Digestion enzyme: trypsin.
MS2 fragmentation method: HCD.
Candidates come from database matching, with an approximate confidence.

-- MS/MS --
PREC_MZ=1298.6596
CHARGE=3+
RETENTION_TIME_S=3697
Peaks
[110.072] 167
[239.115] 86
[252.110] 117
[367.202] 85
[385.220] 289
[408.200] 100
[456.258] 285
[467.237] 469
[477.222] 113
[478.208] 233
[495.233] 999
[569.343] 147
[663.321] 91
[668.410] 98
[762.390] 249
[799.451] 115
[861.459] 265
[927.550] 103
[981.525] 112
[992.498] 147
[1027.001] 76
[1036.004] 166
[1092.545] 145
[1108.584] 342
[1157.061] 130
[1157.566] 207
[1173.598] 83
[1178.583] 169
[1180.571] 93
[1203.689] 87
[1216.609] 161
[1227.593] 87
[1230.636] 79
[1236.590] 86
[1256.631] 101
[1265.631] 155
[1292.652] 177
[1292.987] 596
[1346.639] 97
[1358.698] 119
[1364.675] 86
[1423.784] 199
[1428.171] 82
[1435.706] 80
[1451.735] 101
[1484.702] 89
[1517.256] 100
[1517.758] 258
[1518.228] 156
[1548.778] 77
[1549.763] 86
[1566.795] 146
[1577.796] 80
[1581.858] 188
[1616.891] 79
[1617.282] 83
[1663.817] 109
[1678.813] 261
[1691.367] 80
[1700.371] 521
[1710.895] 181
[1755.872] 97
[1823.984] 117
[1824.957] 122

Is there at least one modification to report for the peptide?
No.

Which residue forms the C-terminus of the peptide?
Lysine (K)

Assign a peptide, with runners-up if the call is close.
DKNHPAVVMWSVANEPASHLESAGYYLKMVIAHTK, probability 99%

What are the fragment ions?
m/z 110.072: immonium H
m/z 239.115: b4-H2O++
m/z 252.110: internal NH
m/z 385.220: y3+
m/z 456.258: y4+
m/z 467.237: a4+
m/z 477.222: b4-H2O+
m/z 478.208: b4-NH3+
m/z 495.233: b4+
m/z 569.343: y5+
m/z 663.321: b6+
m/z 668.410: y6+
m/z 762.390: b7+
m/z 799.451: y7+
m/z 861.459: b8+
m/z 927.550: y8+
m/z 992.498: b9+
m/z 1027.001: b19-H2O++
m/z 1036.004: b19++
m/z 1092.545: b20++
m/z 1108.584: y20++
m/z 1157.061: b21++
m/z 1157.566: b21++ isotope
m/z 1178.583: b10+
m/z 1203.689: y10+
m/z 1227.593: b23-NH3++
m/z 1256.631: y23-H2O++
m/z 1292.652: precursor-H2O+++
m/z 1292.987: precursor-NH3+++
m/z 1358.698: y25++
m/z 1364.675: b12+
m/z 1423.784: y12+
m/z 1435.706: b13+
m/z 1451.735: y26++
m/z 1517.256: y27++
m/z 1517.758: y27++ isotope
m/z 1549.763: b14+
m/z 1566.795: y28++
m/z 1581.858: y14+
m/z 1678.813: b15+
m/z 1691.367: y31-H2O++
m/z 1700.371: y31++
m/z 1710.895: y15+
m/z 1823.984: y16+

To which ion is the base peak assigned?
The peak at m/z 495.233 comes from b4+, that is, the first 4 residues (DKNH), charge 1+.

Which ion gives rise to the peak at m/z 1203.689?
Peak m/z 1203.689 -> y10+: the last 10 residues (YLKMVIAHTK), charge 1+.